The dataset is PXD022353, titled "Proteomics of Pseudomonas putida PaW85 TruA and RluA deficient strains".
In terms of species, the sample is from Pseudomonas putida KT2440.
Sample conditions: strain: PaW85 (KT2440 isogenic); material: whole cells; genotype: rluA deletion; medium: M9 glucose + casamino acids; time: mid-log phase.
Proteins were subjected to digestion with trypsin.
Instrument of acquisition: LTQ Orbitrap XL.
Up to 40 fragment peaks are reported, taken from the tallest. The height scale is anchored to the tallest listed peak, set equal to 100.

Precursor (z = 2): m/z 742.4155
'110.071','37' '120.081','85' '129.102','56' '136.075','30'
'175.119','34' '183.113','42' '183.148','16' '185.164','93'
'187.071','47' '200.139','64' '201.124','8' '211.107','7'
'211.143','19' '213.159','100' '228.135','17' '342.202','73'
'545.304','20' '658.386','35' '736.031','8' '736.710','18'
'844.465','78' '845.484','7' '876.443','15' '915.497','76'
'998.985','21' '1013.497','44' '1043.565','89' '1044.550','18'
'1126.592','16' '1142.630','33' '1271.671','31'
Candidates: {"VLEVQAWILEQR": "99%"}
Modified residues: none
Formula: C68H110N18O19
Share of listed intensity explained: 60%
Bonds covered: 8 of 11
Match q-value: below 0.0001
Measured neutral mass: 1482.816 Da
Residues whose order the peaks leave open: V1-L2, L9-Q11
Assignments:
- 175.119: y1
- 545.304: y4
- 658.386: y5
- 844.465: y6
- 915.497: y7
- 1043.565: y8
- 1142.630: y9
- 1271.671: y10
- 213.159: b2
- 342.202: b3
- 185.164: a2
- 200.139: int. VQ-CO
- 228.135: int. VQ